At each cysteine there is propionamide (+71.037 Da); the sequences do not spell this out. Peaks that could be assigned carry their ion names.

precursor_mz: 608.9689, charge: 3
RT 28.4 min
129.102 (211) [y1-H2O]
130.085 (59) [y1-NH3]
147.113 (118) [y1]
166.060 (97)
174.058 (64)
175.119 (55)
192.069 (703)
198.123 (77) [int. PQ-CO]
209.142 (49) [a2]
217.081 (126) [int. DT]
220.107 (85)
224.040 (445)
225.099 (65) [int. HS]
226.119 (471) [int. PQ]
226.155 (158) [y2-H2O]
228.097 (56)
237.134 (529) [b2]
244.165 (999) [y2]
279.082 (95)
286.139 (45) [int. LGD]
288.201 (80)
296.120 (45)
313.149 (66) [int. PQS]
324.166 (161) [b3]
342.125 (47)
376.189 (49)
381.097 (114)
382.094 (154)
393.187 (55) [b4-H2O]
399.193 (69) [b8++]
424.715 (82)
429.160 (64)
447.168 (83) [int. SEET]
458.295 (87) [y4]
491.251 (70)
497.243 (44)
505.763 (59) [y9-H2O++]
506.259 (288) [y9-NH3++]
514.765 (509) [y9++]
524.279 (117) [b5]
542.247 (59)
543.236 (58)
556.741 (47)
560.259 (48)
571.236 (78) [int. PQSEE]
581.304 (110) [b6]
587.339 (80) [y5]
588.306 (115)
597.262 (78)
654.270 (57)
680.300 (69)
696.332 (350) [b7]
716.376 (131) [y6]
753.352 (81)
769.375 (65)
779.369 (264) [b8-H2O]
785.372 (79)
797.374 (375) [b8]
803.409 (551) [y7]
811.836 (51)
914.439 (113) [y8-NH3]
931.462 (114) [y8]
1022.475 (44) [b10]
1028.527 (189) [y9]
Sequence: VHSSLGDTPQSEETLPK
Conf.: 99%
Modifications: none
Chemical formula: C77H125N21O30
Calculated monoisotopic mass: 1823.8901 Da
Precursor mass error: -2.9 ppm
Matched intensity: 68%
Bonds covered: 13 of 16
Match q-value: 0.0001
From protein: Histone-lysine N-methyltransferase EHMT2 (Ehmt2, Q9Z148)
Protein positions: 94-110
Taxon: Mus musculus
Observed mass: 1823.885 Da
Order taken from the database: V1-H2, S4-L5, T14-L15

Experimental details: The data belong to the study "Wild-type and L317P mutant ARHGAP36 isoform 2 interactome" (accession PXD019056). The sample was obtained from Mus musculus. Conditions of this sample: strain: NIH-3T3; material: fibroblast cells; treatment: retroviral transduction of ARHGAP36-LAP; time: 24 hours after transduction; medium: DMEM with 10% calf serum; extract: LAP tandem affinity purification (anti-GFP and S-protein beads), on-bead digest. The proteins were cleaved with trypsin.